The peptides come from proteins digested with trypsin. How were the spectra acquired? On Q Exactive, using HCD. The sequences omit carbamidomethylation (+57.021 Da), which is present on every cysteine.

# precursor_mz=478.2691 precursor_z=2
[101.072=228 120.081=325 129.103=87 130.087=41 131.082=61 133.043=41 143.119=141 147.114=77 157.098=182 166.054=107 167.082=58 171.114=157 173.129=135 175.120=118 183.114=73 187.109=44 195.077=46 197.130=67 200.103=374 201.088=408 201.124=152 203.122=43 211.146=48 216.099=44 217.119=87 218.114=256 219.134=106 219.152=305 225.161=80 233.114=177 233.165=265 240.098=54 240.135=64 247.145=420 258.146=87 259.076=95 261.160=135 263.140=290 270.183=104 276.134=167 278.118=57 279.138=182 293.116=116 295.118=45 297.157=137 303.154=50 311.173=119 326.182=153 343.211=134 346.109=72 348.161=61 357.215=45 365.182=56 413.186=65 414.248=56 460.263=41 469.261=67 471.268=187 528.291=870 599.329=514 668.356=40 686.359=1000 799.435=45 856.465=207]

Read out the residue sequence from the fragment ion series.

The neutral mass is 954.524 Da for the 2+ precursor at m/z 478.2691.

In the y series, reading runs from the C-terminus and begins at water plus a proton (19.018):
y1 175.120: +156.102 = R
y3 343.211: +168.091 = a gap, perhaps A + P
y4 414.248: +71.037 = A
y5 471.268: +57.020 = G
y6 528.291: +57.023 = G
y7 599.329: +71.038 = A
y8 686.359: +87.030 = S
y9 799.435: +113.076 = L/I
y10 856.465: +57.030 = G
Taking the last y ion from MH+ leaves 99.07 = V

b ladder as read from the N-terminus, with a proton (1.007) as the base:
b? 157.098: +156.091 = a gap, perhaps R, or G + V
b? 270.183: +113.085 = L/I
b? 357.215: +87.032 = S

Sequence with mass gaps: VGLSAGGA[168.091 Da]R. L is written for L/I.

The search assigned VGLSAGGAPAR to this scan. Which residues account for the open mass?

- PA: calculated 168.090, observed 168.091
Peptide mass: 954.525 Da (calculated).

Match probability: 0.99
Ion assignments: 175.120: y1, 343.211: y3, 414.248: y4, 471.268: y5, 528.291: y6, 599.329: y7, 686.359: y8, 799.435: y9, 856.465: y10, 157.098: b2, 270.183: b3, 357.215: b4, 326.182: y3-NH3, 668.356: y8-H2O, 129.103: a2, 469.261: precursor-H2O^2+, 216.099: internal-SAG, 240.135: internal-APA, 258.146: internal-GLS, 297.157: internal-GAPA